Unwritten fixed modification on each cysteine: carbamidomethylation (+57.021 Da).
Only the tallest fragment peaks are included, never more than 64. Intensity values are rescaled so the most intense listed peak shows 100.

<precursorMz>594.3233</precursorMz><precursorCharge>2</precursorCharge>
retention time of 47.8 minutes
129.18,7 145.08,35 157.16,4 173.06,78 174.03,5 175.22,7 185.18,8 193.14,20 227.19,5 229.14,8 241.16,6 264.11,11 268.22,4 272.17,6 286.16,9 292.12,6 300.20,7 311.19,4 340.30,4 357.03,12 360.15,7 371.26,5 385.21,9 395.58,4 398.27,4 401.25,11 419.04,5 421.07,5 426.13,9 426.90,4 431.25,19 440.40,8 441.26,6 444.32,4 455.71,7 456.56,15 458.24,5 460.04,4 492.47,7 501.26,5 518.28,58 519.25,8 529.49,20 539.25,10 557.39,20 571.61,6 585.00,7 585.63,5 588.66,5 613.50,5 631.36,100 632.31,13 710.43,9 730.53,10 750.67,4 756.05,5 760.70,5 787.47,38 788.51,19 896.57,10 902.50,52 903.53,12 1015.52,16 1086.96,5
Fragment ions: 631.36 is y6 | 173.06 is b2 | 518.28 is y5 | 902.50 is y9 | 787.47 is y8 | 145.08 is a2 | 557.39 is b6 | 788.51 is y8 isotope | 431.25 is y4 | 1015.52 is y10 | 632.31 is y6 isotope | 903.53 is y9 isotope | 401.25 is b4 | 730.53 is y7 | 539.25 is b6-18 | 286.16 is b3 | 385.21 is y8-18^2+ | 519.25 is y5 isotope | 360.15 is y3 | 175.22 is y1 | 501.26 is y5-17 | 458.24 is b5 | 157.16 is y1-18 | 268.22 is b3-18
Match: TALDGVISAGQR (0.99)
Modifications: none | Molecular formula: C49H86N16O18 | Monoisotopic mass: 1186.6306 Da | From protein: Methyl-accepting chemotaxis protein (KEC54_15885, A0A2N9AQD0) | Residues: 209-220 | Organism: Methylorubrum extorquens

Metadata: Sample species: Methylorubrum extorquens PA1. Experimental condition: strain: PA1; material: bacterial cells. Proteins were cut into peptides with trypsin. The mass spectrometer used was Orbitrap Fusion, with HCD as the fragmentation method. MS2 resolution: low (0.5 m/z tolerance).